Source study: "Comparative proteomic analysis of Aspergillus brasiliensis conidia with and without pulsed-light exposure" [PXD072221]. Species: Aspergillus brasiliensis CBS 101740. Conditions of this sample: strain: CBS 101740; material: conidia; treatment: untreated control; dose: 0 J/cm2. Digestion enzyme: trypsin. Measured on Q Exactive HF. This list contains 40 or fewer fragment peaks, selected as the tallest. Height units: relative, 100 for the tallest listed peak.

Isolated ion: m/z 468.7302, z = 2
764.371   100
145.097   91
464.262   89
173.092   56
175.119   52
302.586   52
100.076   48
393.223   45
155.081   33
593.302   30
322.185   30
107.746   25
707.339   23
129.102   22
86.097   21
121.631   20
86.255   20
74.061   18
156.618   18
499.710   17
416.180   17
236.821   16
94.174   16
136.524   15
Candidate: ATGNEAAFR
Confidence: 0.99
PTMs: none; Chemical formula: C39H61N13O14; Calculated mass: 935.4461 Da; Cleavages seen: 7 of 8; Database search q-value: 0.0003; Protein's organism: Aspergillus brasiliensis; Precursor neutral mass: 935.446 Da; Order not shown by the fragments: A1-T2
Labelled peaks:
175.119	y1
322.185	y2
393.223	y3
464.262	y4
593.302	y5
707.339	y6
764.371	y7
173.092	b2
155.081	b2-H2O
145.097	a2
74.061	imm(T)